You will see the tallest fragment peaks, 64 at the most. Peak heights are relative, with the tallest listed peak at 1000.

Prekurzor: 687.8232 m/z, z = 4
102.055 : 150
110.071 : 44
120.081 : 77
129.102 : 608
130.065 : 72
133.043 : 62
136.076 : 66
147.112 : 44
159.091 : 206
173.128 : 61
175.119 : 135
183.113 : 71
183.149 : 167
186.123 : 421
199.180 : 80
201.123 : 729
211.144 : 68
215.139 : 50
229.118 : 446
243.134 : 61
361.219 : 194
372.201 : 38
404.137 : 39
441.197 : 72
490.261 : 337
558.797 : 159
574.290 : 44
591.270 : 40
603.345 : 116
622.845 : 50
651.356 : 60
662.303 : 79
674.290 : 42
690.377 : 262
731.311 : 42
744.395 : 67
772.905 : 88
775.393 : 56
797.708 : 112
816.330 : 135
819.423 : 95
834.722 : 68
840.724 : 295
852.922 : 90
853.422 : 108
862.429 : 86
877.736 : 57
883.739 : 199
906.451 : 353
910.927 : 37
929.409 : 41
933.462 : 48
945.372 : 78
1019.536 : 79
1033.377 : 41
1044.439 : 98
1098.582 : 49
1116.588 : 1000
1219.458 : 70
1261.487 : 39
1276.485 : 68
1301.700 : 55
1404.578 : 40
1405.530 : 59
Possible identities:
  VEEC[Carbamidomethyl]RGPTDC[Carbamidomethyl]GWGKPISESLESVR (0.99)
PTMs: carbamidomethylation on C4 and carbamidomethylation on C10
Formula: C114H182N34O41S2
Theoretical neutral mass: 2747.2643 Da
Bond coverage: 20 of 23
Protein's organism: Homo sapiens
Precursor neutral mass: 2747.264 Da
Identified fragments:
102.055  imm(E)
133.043  imm(C(cam))
159.091  imm(W)
175.119  y1
183.149  int. PI-CO
186.123  int. GK
201.123  a2
211.144  int. PI
215.139  int. LE-CO
229.118  b2
243.134  int. LE
361.219  y3
372.201  int. WGK
404.137  int. C[Carbamidomethyl]GW
490.261  y4
558.797  y10^2+
603.345  y5
622.845  y11^2+
651.356  y12^2+
674.290  b5
690.377  y6
731.311  b6
744.395  y13^2+
772.905  y14^2+
797.708  y21^3+
819.423  y7
840.724  y22^3+
852.922  y15^2+
853.422  y15^2+ iso1
883.739  y23^3+
906.451  y8
929.409  b8
1019.536  y9
1044.439  b9
1098.582  y10-H2O
1116.588  y10
1261.487  b11
1301.700  y12

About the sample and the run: Derived from Homo sapiens. Sample details: material: ejaculated spermatozoa. The digest was prepared with trypsin. Which fragmentation method? HCD.